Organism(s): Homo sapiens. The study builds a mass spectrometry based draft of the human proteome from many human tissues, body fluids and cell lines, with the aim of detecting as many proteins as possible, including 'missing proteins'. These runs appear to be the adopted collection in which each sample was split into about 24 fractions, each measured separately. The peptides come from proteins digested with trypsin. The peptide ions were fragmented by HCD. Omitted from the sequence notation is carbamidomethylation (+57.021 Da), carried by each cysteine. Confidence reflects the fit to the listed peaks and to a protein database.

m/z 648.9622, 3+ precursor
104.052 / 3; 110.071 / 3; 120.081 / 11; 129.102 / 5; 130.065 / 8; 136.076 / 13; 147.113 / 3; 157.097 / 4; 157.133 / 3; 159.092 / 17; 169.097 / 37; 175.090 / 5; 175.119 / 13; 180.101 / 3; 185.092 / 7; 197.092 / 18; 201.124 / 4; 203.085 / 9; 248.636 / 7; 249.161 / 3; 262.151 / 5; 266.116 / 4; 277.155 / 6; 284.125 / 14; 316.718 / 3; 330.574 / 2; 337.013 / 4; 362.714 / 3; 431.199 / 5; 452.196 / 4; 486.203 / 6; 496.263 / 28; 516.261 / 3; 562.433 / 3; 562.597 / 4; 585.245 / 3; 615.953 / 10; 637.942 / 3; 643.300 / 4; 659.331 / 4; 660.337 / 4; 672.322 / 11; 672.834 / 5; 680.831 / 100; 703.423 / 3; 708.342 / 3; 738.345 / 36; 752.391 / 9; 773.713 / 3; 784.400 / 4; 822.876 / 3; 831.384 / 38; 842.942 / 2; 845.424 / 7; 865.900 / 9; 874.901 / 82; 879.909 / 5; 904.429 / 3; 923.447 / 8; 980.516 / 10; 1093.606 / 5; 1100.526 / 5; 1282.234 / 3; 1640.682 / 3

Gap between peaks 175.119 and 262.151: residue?
Subtraction gives 87.032, which matches the residue mass of serine (S) (87.032).

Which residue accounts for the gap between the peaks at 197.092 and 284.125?
The interval measures 87.033 and matches serine (S), residue mass 87.032.

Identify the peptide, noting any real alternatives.
#1 [Acetyl]-GPSWDPFRDWYPHSR [99%]

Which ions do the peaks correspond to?
175.119 [y(1)], 262.151 [y(2)], 496.263 [y(4)], 248.636 [y(4)^2], 659.331 [y(5)], 680.831 [y(10)^2], 738.345 [y(11)^2], 831.384 [y(12)^2], 874.901 [y(13)^2], 615.953 [y(14)^3], 197.092 [b(2)], 284.125 [b(3)], 672.322 [y(10)-17^2], 822.876 [y(12)-17^2], 865.900 [y(13)-18^2], 266.116 [b(3)-18], 452.196 [b(4)-18], 169.097 [a(2)], 157.097 [internal PS-28], 185.092 [internal PS], 110.071 [imm H], 120.081 [imm F], 136.076 [imm Y], 159.092 [imm W]